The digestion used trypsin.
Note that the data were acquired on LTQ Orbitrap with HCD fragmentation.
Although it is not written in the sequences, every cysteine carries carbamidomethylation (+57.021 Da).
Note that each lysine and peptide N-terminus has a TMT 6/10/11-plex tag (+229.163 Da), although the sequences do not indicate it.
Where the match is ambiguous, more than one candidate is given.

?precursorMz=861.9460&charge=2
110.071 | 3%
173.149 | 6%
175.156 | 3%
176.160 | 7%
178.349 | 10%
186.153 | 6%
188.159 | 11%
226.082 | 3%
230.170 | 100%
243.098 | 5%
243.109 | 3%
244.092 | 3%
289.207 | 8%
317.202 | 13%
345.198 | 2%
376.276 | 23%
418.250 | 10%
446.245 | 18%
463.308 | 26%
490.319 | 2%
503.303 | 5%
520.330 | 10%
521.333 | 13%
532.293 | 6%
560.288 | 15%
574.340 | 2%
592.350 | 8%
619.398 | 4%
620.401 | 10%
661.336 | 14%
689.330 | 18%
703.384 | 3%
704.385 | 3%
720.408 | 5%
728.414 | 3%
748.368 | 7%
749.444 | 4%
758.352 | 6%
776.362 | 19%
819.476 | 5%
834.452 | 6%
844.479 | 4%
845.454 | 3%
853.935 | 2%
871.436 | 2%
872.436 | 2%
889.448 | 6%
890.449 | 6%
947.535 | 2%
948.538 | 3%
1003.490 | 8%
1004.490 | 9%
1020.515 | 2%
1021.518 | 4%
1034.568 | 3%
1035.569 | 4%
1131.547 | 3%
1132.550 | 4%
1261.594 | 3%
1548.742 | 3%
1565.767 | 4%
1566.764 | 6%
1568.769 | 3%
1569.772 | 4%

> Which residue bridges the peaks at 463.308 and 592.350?
They sit 129.042 apart, and that matches glutamate (E) (residue mass 129.043).

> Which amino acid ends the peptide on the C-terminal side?
Lysine (K).

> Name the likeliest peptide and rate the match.
SENESLNQESK (0.99)

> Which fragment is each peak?
230.170  whole tag
463.308  y2
376.276  y1
776.362  b5
689.330  b4
446.245  b2
560.288  b3
661.336  a4
317.202  b1
418.250  a2
1004.490  b7 iso1
592.350  y3
289.207  a1
1003.490  b7
748.368  a5
532.293  a3
834.452  y5
758.352  b5-H2O
890.449  b6 iso1
889.448  b6
720.408  y4
1132.550  b8 iso1
1131.547  b8
226.082  EN-H2O internal
243.109  NQ internal
703.384  y4-NH3
1034.568  y7
244.092  EN internal
872.436  b6-H2O iso1
574.340  y3-H2O
871.436  b6-H2O
947.535  y6

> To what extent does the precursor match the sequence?
We calculate m/z 861.9492, so the error is -3.7 ppm.